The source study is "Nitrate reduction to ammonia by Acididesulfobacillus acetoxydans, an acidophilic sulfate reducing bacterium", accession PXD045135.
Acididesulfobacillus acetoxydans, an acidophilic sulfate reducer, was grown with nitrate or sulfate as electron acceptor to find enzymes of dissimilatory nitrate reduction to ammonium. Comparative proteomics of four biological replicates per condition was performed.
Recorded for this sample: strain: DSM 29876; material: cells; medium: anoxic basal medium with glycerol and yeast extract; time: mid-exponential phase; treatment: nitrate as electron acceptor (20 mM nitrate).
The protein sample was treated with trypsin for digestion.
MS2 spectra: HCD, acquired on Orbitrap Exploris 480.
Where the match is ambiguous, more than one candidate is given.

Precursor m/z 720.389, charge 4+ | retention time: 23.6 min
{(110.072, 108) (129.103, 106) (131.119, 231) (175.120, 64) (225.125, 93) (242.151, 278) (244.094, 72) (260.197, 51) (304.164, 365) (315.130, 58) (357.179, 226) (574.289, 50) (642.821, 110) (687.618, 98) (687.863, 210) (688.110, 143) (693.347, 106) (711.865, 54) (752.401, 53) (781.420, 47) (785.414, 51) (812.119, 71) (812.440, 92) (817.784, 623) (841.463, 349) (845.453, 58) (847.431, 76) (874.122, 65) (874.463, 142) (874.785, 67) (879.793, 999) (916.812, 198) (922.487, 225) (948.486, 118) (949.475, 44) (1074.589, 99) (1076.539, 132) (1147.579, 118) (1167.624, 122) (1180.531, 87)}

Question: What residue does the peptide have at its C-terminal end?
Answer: R = arginine.

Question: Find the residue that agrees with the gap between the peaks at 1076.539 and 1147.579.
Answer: The difference is 71.040, which corresponds to alanine (A), residue mass 71.037.

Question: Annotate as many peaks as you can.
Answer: 175.120 y1; 304.164 y2; 847.431 y7; 948.486 y8; 1076.539 y9; 1147.579 y10; 574.289 y10^2+; 642.821 y11^2+; 693.347 y12^2+; 752.401 y19^3+; 817.784 y21^3+; 841.463 y22^3+; 879.793 y23^3+; 922.487 y24^3+; 242.151 b2; 357.179 b3; 225.125 b2-NH3; 244.094 internal-QD; 315.130 internal-QDA; 110.072 immonium H

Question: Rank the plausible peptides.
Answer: IQDAPVYRPLNILTHAQTAQTKDER
Chance of being right: 0.99

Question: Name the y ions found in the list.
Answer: y1, y2, y7, y8, y9, y10, y11, y12, y19, y21, y22, y23 and y24.